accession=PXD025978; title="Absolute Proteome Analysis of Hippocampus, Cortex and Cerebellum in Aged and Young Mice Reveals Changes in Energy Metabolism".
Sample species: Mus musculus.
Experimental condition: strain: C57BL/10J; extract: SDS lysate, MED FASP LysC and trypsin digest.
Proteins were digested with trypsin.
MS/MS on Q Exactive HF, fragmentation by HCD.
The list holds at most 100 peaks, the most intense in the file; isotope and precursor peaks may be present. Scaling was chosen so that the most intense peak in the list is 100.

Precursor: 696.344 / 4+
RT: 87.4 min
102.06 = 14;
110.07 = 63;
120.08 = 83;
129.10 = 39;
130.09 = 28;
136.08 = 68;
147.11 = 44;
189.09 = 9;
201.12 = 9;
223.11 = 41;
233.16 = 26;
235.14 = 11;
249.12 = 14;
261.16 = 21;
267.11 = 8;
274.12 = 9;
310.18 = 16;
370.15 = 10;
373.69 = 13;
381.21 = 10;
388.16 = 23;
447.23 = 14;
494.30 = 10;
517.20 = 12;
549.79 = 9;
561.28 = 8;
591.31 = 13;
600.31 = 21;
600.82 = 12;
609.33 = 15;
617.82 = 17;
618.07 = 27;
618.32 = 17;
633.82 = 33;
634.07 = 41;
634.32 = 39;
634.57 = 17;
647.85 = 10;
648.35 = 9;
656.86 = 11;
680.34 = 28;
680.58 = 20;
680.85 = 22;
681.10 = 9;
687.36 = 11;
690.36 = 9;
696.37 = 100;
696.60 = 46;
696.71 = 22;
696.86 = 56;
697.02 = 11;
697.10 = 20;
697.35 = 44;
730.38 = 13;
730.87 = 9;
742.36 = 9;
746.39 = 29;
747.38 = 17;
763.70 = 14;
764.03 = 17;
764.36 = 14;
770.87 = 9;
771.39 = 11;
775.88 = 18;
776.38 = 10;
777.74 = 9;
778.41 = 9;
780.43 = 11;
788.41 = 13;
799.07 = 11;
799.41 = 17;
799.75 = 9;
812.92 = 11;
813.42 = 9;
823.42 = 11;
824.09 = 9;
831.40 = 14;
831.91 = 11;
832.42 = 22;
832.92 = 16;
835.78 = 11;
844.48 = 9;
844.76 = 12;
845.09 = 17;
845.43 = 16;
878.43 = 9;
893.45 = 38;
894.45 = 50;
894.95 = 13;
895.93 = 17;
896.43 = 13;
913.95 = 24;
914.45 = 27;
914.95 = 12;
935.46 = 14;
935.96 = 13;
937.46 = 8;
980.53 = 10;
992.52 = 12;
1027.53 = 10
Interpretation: SYHEIGRAIATLM(+15.99)SDEVFHDIAYK
Estimated confidence: 0.99
Modifications: oxidation on M13
Calculated monoisotopic mass: 2781.3432 Da
Intensity explained: 53%
Cleavages seen: 17 of 23
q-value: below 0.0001
From protein: Electrogenic sodium bicarbonate cotransporter 1 (Slc4a4, O88343)
Residues: 336-359
Neutral mass: 2781.347 Da
Order not fixed by the main ion series: S1-Y2, I5-I9, S14-D15
Peaks accounted for:
147.11  y1
310.18  y2
381.21  y3
494.30  y4
609.33  y5
746.39  y6
373.69  y6++
893.45  y7
447.23  y7++
992.52  y8
561.28  y9++
878.43  y15++
799.07  y21+++
844.76  y22+++
633.82  y22++++
388.16  b3
517.20  b4
1027.53  b9
549.79  b10++
600.31  b11++
656.86  b12++
730.38  b13++
831.40  b15++
895.93  b16++
763.70  b20+++
129.10  y1-H2O
130.09  y1-NH3
591.31  y5-H2O
370.15  b3-H2O
647.85  b12-H2O++
223.11  a2
680.34  precursor-CH4SO++++
267.11  int HE
102.06  E immonium
110.07  H immonium
120.08  F immonium
136.08  Y immonium
600.82  b11++ isotope
634.07  y22++++ isotope
634.32  y22++++ 2nd isotope
634.57  y22++++ 3rd isotope
648.35  b12-H2O++ isotope
764.03  b20+++ isotope
764.36  b20+++ 2nd isotope
799.41  y21+++ isotope
799.75  y21+++ 2nd isotope
831.91  b15++ isotope
845.09  y22+++ isotope
845.43  y22+++ 2nd isotope
896.43  b16++ isotope